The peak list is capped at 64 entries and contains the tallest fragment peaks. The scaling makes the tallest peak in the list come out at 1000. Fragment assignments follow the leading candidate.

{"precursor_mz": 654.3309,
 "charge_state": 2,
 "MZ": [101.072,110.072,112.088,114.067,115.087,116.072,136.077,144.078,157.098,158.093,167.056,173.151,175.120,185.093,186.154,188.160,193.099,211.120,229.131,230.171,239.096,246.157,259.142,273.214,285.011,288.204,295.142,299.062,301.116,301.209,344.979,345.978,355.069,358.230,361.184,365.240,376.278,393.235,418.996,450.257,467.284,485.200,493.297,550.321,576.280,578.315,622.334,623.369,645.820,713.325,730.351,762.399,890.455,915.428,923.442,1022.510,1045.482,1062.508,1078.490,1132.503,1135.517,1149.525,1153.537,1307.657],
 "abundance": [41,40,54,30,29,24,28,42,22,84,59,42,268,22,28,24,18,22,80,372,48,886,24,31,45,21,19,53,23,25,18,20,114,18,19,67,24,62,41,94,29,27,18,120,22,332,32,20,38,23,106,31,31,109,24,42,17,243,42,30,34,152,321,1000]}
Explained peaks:
immonium Q 101.072
immonium R-NH3 112.088
immonium Y 136.077
internal PS-CO 157.098
y1-NH3 158.093
y1 175.120
internal PS 185.093
y2-NH3 229.131
cleaved tag 230.171
y2 246.157
internal QGD 301.116
y3 361.184
a1 365.240
b1 393.235
b2 450.257
internal PSQGD 485.200
a3 550.321
b3 578.315
parent-NH3(2+) 645.820
y7-NH3 713.325
y7 730.351
b5 762.399
b6 890.455
y9 915.428
b8-NH3 1045.482
b8 1062.508
parent 1307.657
Best hit: [+229.1629]-YGQPSQGDAR
Probability correct: 0.99
Molecular formula: C52[13C]4H87N16[15N]O19; Theoretical neutral mass: 1306.6469 Da; Intensity explained: 72%; Bond coverage: 8 of 9; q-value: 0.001; Order taken from the database: P4-S5

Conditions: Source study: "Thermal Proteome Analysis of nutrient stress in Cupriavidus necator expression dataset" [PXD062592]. The sample material stems from Cupriavidus necator H16. The sample: strain: H16; material: cells. Proteins were proteolysed with trypsin. MS instrument: Q Exactive. The peak lists were processed by MaxQuant, which moves fragments of known charge to their 1+ m/z.